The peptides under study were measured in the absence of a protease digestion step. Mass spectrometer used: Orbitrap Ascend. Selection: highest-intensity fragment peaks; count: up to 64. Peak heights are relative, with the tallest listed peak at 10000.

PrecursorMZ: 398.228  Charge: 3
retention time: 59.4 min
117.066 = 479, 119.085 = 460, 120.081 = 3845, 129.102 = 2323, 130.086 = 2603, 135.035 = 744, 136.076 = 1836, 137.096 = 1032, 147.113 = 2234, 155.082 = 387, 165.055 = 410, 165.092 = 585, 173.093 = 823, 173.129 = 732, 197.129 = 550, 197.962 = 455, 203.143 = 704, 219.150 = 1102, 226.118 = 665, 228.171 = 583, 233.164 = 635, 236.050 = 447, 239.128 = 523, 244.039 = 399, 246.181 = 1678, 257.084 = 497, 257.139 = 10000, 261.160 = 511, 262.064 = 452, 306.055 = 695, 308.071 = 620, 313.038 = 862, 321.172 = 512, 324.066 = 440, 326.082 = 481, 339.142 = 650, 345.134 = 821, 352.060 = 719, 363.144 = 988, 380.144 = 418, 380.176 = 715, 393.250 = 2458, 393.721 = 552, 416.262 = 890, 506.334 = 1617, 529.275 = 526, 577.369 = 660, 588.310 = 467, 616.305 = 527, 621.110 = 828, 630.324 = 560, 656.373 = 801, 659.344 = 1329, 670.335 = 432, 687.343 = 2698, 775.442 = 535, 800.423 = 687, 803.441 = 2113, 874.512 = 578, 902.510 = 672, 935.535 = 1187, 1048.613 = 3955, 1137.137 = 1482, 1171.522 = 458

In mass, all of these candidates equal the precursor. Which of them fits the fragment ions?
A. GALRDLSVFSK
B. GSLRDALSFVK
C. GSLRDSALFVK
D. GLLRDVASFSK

It is C, GSLRDSALFVK. The matched b and y ions number 2 for A, 8 for B, 12 for C and 1 for D.

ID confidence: 99%
Peak assignments: 117.07 (a2+); 120.08 (immonium F); 129.10 (y1-H2O+); 130.09 (y1-NH3+); 147.11 (y1+); 197.13 (y3++); 228.17 (y2-H2O+); 246.18 (y2+); 393.25 (y3+); 506.33 (y4+); 529.28 (b5+); 577.37 (y5+); 588.31 (a6+); 616.31 (b6+); 659.34 (a7+); 687.34 (b7+); 800.42 (b8+); 935.54 (y8+); 1048.61 (y9+)